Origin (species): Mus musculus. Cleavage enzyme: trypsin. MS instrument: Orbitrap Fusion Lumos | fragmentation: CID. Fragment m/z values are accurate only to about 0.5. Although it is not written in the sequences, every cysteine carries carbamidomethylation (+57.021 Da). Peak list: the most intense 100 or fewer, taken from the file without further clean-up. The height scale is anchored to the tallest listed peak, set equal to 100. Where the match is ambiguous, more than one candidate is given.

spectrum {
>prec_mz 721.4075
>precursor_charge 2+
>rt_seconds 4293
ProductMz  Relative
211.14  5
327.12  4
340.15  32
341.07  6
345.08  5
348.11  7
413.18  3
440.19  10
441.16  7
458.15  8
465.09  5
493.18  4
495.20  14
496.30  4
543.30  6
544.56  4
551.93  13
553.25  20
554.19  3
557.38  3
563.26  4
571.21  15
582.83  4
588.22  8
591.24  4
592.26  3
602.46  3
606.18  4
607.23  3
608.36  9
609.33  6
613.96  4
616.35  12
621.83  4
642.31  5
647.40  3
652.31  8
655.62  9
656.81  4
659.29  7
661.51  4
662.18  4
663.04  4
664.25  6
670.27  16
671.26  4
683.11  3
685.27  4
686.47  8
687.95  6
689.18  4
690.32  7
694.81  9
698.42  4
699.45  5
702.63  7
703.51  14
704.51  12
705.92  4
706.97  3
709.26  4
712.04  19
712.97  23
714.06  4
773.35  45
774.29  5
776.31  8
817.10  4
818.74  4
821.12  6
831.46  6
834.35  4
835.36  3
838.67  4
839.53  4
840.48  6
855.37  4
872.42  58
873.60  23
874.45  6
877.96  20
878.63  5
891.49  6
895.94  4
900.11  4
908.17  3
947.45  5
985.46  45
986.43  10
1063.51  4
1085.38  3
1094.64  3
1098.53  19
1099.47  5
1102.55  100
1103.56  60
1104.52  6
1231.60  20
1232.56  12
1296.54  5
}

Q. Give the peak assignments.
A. 211.14 is b2, 340.15 is b3, 348.11 is y4, 495.20 is y5, 496.30 is y5 iso1, 551.93 is y11++, 608.36 is y6 or b6, 616.35 is y12++, 891.49 is y9, 947.45 is b9, 1094.64 is b10, 1102.55 is y11, 1103.56 is y11 iso1, 1231.60 is y12, 1232.56 is y12 iso1

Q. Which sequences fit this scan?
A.
1. PLEPNGILLFSGGK 98%

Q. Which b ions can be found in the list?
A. b2, b3, b9 and b10.

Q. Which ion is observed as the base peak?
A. Ion: y11. m/z: 1102.55. Corresponds to the last 11 residues (PNGILLFSGGK), charge 1+.